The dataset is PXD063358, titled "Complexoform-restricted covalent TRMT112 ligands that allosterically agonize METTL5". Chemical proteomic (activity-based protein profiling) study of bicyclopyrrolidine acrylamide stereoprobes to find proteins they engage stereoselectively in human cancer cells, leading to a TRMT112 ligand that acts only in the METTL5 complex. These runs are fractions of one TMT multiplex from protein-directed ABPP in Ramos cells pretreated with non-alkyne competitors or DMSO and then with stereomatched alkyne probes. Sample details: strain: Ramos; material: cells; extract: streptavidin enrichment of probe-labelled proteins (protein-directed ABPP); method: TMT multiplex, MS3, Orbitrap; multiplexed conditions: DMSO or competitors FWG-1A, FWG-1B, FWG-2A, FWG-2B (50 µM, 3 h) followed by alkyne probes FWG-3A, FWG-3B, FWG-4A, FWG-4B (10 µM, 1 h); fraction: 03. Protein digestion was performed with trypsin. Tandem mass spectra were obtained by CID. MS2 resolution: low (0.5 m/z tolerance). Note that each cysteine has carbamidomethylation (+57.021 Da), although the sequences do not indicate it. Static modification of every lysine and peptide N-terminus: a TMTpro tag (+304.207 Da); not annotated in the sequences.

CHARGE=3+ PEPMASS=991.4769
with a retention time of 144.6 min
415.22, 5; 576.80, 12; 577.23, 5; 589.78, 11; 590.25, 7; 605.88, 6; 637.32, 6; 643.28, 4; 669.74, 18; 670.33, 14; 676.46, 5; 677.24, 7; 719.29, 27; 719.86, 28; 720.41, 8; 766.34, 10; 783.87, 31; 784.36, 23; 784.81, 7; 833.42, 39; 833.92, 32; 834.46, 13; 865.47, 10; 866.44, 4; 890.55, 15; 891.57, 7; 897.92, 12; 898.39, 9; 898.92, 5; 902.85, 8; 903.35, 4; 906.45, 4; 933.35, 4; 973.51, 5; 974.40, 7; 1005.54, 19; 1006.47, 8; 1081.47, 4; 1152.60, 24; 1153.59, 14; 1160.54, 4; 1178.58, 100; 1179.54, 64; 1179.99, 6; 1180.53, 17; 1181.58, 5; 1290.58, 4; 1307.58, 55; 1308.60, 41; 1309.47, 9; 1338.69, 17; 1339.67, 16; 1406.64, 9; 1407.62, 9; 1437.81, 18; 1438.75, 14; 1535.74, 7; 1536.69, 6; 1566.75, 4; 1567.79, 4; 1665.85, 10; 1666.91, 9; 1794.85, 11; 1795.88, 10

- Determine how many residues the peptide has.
  Length: 23 residues.

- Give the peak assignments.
  1178.58 is y10, 1179.54 is y10 M+1, 1307.58 is y11, 1308.60 is y11 M+1, 833.42 is b12²⁺, 783.87 is b11²⁺, 1152.60 is b7, 1005.54 is b6, 1437.81 is b10, 1338.69 is b9, 1339.67 is b9 M+1, 890.55 is b5, 1438.75 is b10 M+1, 1153.59 is b7 M+1, 897.92 is b13²⁺, 576.80 is b7²⁺, 1794.85 is b13, 589.78 is y10²⁺, 1795.88 is b13 M+1, 865.47 is y7, 1665.85 is b12, 766.34 is y6, 1407.62 is y12 M+1, 1406.64 is y12, 1666.91 is b12 M+1, 1006.47 is b6 M+1, 1535.74 is y13, 891.57 is b5 M+1, 637.32 is y5, 1536.69 is y13 M+1, 676.46 is b3, 1081.47 is y9, 866.44 is y7 M+1, 1566.75 is b11, 1160.54 is y10-H2O, 1567.79 is b11 M+1

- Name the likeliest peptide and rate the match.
  LEETLDFGEVEVEPSEVEDFEAR
Est. probability: 99%
Not ruled out: none

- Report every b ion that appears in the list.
  b3, b5, b6, b7, b9, b10, b11, b12 and b13.